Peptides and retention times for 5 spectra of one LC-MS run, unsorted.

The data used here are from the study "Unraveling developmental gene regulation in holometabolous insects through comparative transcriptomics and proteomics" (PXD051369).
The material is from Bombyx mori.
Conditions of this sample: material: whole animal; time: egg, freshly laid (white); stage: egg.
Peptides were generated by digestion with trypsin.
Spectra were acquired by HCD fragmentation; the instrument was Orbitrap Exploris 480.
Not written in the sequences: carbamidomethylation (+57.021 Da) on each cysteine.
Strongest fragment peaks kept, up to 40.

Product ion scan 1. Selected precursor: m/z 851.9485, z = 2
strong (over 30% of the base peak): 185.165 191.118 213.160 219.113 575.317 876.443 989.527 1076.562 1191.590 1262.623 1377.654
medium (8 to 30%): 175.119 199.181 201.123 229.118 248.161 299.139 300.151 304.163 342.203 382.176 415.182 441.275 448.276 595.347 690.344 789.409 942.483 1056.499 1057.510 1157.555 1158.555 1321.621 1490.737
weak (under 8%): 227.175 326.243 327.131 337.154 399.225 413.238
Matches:
1. VLLDADSLSVDSAIER [near certain]
Annotation:
- 213.160: b2+
- 876.443: y8+
- 185.165: a2+
- 1191.590: y11+
- 1377.654: y13+
- 1076.562: y10+
- 575.317: y5+
- 1262.623: y12+
- 989.527: y9+
- 690.344: y6+
- 1490.737: y14+
- 175.119: y1+
- 789.409: y7+
- 229.118: internal-LD
- 342.203: internal-LLD
- 415.182: internal-LDAD
- 199.181: internal-LL-CO
- 441.275: b4+
- 201.123: internal-SL
- 304.163: y2+
- 413.238: internal-LLDA
- 227.175: internal-LL
- 326.243: b3+
RT: 95.5 min

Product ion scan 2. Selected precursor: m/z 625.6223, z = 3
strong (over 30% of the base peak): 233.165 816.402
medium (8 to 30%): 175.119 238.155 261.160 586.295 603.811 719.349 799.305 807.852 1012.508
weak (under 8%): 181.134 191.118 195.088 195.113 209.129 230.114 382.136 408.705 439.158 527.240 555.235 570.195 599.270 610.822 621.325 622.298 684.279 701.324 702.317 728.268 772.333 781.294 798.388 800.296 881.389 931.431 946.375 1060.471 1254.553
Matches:
1. LFAGTMGHEDPPGNFER [near certain]
Annotation:
- 816.402: y7+
- 233.165: a2+
- 261.160: b2+
- 807.852: y15++
- 175.119: y1+
- 719.349: y6+
- 931.431: y8+
- 1060.471: y9+
- 439.158: internal-GHED
- 382.136: internal-HED
- 599.270: y10++
- 772.333: y14++
- 195.088: internal-GH
- 622.298: y5+
- 195.113: internal-PP
- 230.114: internal-AGT
- 702.317: y6-NH3+
- 1254.553: y11+
- 881.389: y16++
- 798.388: y7-H2O+
- 408.705: y7++
RT: 68.6 min

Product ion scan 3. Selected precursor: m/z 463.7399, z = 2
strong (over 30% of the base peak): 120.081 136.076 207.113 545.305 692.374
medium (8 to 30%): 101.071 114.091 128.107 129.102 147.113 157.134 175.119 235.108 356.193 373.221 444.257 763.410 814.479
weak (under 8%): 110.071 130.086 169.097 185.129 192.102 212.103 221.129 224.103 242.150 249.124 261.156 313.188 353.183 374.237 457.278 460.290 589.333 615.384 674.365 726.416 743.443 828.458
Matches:
1. YAFTAPTR [near certain]
Annotation:
- 136.076: immonium Y
- 692.374: y6+
- 207.113: a2+
- 120.081: immonium F
- 545.305: y5+
- 763.410: y7+
- 235.108: b2+
- 444.257: y4+
- 373.221: y3+
- 356.193: y3-NH3+
- 175.119: y1+
- 221.129: internal-FT-CO
- 674.365: y6-H2O+
- 169.097: internal-AP
- 249.124: internal-FT
RT: 53.7 min

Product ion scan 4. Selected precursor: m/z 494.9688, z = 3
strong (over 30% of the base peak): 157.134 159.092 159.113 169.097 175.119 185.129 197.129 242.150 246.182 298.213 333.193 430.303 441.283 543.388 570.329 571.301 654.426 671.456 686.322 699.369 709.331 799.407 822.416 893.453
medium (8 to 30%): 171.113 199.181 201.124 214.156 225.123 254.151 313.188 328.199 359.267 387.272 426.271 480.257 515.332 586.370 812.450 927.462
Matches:
1. KAQLEELQIALVK [near certain]
Annotation:
- 699.369: b6+
- 543.388: y5+
- 430.303: y4+
- 246.182: y2+
- 654.426: y6-NH3+
- 441.283: b4+
- 570.329: b5+
- 298.213: internal-IAL
- 313.188: internal-AQL
- 812.450: b7+
- 359.267: y3+
- 328.199: b3+
- 426.271: internal-LQIA
RT: 86.3 min

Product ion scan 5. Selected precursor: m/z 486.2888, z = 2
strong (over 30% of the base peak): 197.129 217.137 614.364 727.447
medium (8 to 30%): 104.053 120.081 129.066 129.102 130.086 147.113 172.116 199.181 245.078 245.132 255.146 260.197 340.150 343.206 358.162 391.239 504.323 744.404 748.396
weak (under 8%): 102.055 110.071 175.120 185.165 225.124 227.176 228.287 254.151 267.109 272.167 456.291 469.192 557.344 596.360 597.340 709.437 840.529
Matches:
1. MILGTIAPR [near certain]
Annotation:
- 217.137: a2+
- 727.447: y7+
- 614.364: y6+
- 245.132: b2+
- 199.181: internal-IL-CO
- 104.053: immonium M
- 255.146: y2-NH3+
- 343.206: y3+
- 456.291: y4+
- 175.120: y1+
- 557.344: y5+
- 272.167: y2+
- 227.176: internal-IL
- 840.529: y8+
- 709.437: y7-H2O+
- 597.340: y6-NH3+
- 596.360: y6-H2O+
RT: 77.3 min